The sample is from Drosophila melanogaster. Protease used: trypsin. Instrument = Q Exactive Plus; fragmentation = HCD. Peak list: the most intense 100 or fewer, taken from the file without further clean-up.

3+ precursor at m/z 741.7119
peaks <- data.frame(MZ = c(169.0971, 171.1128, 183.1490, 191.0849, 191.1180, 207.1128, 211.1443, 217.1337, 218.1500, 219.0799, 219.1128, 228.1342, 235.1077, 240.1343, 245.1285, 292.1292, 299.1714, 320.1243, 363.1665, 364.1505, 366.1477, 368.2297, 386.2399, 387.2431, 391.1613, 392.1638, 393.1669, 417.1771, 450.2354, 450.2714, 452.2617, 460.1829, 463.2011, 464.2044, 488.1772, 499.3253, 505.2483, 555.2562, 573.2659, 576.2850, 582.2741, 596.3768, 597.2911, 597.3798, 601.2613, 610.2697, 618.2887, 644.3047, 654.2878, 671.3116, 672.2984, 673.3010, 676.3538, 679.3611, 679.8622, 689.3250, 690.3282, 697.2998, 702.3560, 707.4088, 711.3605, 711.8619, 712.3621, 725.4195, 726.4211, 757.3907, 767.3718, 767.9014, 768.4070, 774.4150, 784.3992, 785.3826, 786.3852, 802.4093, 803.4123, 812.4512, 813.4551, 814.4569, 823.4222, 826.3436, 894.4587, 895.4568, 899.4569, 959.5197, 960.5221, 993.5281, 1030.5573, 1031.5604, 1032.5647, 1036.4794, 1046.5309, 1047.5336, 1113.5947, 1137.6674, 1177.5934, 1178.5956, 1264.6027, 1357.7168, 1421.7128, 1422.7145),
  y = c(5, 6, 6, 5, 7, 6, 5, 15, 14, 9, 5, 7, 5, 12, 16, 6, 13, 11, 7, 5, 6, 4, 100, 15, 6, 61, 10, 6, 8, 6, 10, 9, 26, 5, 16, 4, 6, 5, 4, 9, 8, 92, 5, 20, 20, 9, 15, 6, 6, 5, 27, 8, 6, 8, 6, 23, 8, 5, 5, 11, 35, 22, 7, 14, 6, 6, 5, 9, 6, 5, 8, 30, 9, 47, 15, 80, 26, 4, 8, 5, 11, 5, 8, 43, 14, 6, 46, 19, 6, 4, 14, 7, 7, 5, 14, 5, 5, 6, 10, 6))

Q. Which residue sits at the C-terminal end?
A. The residue is lysine (K).

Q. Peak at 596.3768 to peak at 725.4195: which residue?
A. Measured gap 129.0427 versus residue mass 129.0426: a match to glutamate (E).

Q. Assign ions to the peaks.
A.
ion	m/z
y(2)	218.1500
y(4)	386.2399
y(5)	499.3253
y(6)	596.3768
y(7)	725.4195
y(8)	812.4512
y(9)	959.5197
y(10)	1030.5573
y(11)	1177.5934
y(13)	1421.7128
y(13)++	711.3605
y(14)++	767.9014
b(3)	320.1243
b(4)	391.1613
b(6)	618.2887
b(7)	689.3250
b(8)	802.4093
b(9)	899.4569
b(10)	1046.5309
b(12)	1264.6027
y(4)-H2O	368.2297
y(7)-H2O	707.4088
y(11)-CH4SO	1113.5947
y(13)-CH4SO	1357.7168
y(13)-CH4SO++	679.3611
y(13)-H2O++	702.3560
b(5)-NH3	488.1772
b(6)-NH3	601.2613
b(7)-H2O	671.3116
b(7)-NH3	672.2984
b(8)-H2O	784.3992
b(8)-NH3	785.3826
a(3)	292.1292
a(4)	363.1665
a(8)	774.4150
int(PA)	169.0971
int(LP-CO)	183.1490
int(M[Oxidation]A-CO)	191.0849
int(FA-CO)	191.1180
int(FS-CO)	207.1128
int(LP)	211.1443
int(PF-CO)	217.1337
int(M[Oxidation]A)	219.0799
int(FA)	219.1128
int(NL)	228.1342
int(FS)	235.1077
int(PAA)	240.1343
int(PF)	245.1285
int(ANL)	299.1714
int(FSE)	364.1505
int(FM[Oxidation]A)	366.1477
int(PFM[Oxidation])	392.1638
int(PLPAA)	450.2714
int(PFM[Oxidation]A)	463.2011
int(LPFM[Oxidation])	505.2483
int(PFM[Oxidation]AF)	610.2697
int(PFM[Oxidation]AFS)	697.2998
y(4) iso1	387.2431
int(PFM[Oxidation]) iso1	393.1669
int(PFM[Oxidation]A) iso1	464.2044
y(6) iso1	597.3798
b(7)-NH3 iso1	673.3010
y(13)-CH4SO++ iso1	679.8622
b(7) iso1	690.3282
y(13)++ iso1	711.8619
y(13)++ iso2	712.3621
y(7) iso1	726.4211
y(14)++ iso1	768.4070
b(8)-NH3 iso1	786.3852
b(8) iso1	803.4123
y(8) iso1	813.4551
y(8) iso2	814.4569
y(9) iso1	960.5221
y(10) iso1	1031.5604
y(10) iso2	1032.5647
b(10) iso1	1047.5336
y(11) iso1	1178.5956
y(13) iso1	1422.7145

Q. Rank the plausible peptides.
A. N[Deamidated]GFANLALPFM[Oxidation]AFSEPLPAAK - high, 95%

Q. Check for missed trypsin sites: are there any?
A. Zero.